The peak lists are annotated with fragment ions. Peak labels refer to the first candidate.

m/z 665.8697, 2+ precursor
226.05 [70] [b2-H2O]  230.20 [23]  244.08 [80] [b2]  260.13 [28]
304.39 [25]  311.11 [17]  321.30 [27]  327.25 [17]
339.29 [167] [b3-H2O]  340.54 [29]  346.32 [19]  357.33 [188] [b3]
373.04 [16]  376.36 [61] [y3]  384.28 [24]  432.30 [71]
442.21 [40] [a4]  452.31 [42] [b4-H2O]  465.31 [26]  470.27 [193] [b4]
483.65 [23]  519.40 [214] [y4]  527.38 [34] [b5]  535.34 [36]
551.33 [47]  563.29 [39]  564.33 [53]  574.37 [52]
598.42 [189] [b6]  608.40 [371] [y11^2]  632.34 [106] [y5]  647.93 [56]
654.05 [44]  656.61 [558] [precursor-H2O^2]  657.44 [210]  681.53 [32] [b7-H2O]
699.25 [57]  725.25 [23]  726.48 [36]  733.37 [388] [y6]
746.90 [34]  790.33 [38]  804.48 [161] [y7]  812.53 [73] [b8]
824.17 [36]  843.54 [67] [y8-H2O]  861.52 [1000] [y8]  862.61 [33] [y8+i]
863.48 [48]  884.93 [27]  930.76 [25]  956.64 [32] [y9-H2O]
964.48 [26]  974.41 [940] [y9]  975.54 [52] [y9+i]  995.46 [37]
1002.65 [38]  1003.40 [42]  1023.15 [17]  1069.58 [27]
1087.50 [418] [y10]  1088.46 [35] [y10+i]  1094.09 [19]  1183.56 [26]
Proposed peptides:
#1 DKILGATIE(me)NSR: 90%
Chemical formula: C56H99N17O20 | Theoretical neutral mass: 1329.7252 Da | Intensity explained: 79% | Bond coverage: 9 of 11 | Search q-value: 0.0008 | From protein: Keratin, type I cytoskeletal 19 (KRT19, P08727) | Location: 139-150 | Neutral mass: 1329.725 Da

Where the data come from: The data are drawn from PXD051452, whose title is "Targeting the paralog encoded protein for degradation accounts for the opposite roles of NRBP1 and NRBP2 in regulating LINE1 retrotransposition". The sample derives from Homo sapiens. Experimental condition: strain: MCF-7; material: cells; extract: immunoprecipitate, in-gel trypsin digest. Protein digestion was performed with trypsin. Fragment m/z values are accurate only to about 0.5.